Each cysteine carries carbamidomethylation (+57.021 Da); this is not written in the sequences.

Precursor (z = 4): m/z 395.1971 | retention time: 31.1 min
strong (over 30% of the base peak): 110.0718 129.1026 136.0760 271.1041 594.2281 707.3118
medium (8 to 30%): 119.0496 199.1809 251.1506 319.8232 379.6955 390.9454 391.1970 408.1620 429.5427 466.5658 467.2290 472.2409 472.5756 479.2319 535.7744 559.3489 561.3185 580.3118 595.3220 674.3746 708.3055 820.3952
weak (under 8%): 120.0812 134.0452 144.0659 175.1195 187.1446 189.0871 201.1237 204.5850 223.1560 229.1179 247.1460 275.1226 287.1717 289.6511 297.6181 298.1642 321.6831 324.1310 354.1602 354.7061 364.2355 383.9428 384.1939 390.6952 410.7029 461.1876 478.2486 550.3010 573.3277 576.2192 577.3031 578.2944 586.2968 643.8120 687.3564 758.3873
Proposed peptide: YKDTLHLIGEHHD
P(correct): 0.99
Also possible: nothing close
Calculated monoisotopic mass: 1576.7634 Da | Mass error: -2.6 ppm | Matched intensity: 66% | Backbone bonds with an ion: 11 of 12 | Source protein: Killer cell immunoglobulin-like receptor 2DS2 (KIR2DS2, P43631) | Location: 66-78 | Taxon: Homo sapiens | Measured neutral mass: 1576.759 Da | Order taken from the database: G9-E10
Fragment ions:
110.0718,Imm-H
134.0452,y1
136.0760,Imm-Y
204.5850,y3++
223.1560,LH-CO internal
251.1506,LH internal
271.1041,y2
297.6181,y5++
319.8232,y8+++
324.1310,GEH internal
354.1602,y6++
364.2355,LHL internal
379.6955,b6++
390.6952,p-H2O++++
390.9454,p-NH3++++
391.1970,y10+++
408.1620,y3
410.7029,y7++
429.5427,y11+++
461.1876,GEHH internal
467.2290,DTLH internal
472.2409,y12+++
472.5756,y12+++ 13C
479.2319,y8++
535.7744,y9++
576.2192,y5-H2O
577.3031,b10-NH3++
586.2968,y10++
594.2281,y5
643.8120,y11++
707.3118,y6
758.3873,b6
820.3952,y7

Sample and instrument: The sample analysed here came from Homo sapiens. Fragmentation mode: HCD.